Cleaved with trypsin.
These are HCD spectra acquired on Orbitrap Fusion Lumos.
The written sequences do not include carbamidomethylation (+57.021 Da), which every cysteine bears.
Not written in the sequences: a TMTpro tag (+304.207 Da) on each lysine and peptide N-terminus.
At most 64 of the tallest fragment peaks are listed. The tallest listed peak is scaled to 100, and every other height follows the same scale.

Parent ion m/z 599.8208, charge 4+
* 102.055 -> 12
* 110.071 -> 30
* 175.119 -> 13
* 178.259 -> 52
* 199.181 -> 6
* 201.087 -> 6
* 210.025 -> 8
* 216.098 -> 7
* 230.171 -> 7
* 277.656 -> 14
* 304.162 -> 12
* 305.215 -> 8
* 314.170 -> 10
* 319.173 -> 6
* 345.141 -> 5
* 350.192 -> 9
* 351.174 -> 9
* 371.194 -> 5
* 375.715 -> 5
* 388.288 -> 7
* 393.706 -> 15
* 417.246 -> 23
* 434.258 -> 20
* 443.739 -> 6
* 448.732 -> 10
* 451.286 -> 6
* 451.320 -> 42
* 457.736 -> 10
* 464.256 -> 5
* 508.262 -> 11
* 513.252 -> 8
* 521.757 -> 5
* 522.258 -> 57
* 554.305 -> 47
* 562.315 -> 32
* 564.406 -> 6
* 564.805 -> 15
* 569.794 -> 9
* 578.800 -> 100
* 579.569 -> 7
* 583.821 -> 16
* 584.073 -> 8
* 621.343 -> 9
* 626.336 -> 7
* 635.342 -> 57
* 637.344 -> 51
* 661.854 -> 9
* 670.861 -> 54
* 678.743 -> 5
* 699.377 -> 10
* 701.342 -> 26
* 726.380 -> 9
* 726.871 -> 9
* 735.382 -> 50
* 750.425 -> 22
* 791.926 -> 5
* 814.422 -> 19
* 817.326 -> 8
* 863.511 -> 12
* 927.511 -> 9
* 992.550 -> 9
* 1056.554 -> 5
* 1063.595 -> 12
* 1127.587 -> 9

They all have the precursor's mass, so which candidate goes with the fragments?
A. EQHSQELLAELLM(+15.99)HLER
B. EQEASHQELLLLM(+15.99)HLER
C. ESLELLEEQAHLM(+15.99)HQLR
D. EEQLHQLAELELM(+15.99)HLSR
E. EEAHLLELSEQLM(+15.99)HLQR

Answer: A

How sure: very strong
Matched peaks: Imm-E (102.06) | Imm-H (110.07) | y1 (175.12) | int. AE (201.09) | int. SQ (216.10) | y4++ (277.66) | y2 (304.16) | cleaved tag (305.22) | int. LAE (314.17) | y5-CH4SO++ (319.17) | int. SQE (345.14) | b3++ (350.19) | y5++ (351.17) | int. QEL (371.19) | b4++ (393.71) | y3 (417.25) | b1 (434.26) | b5-H2O++ (448.73) | b5++ (457.74) | y7++ (464.26) | b6-H2O++ (513.25) | b6++ (522.26) | y4 (554.31) | b2 (562.32) | b7-H2O++ (569.79) | b7++ (578.80) | prec-CH4SO++++ (583.82) | prec-CH4SO++++ iso1 (584.07) | b8-H2O++ (626.34) | b8++ (635.34) | y5-CH4SO (637.34) | b9-H2O++ (661.85) | b9++ (670.86) | b3 (699.38) | y5 (701.34) | b10-H2O++ (726.38) | b10-NH3++ (726.87) | b10++ (735.38) | y6-CH4SO (750.43) | b11++ (791.93) | y6 (814.42) | y7-CH4SO (863.51) | y7 (927.51) | y8-CH4SO (992.55) | y8 (1056.55) | y9-CH4SO (1063.60) | y9 (1127.59)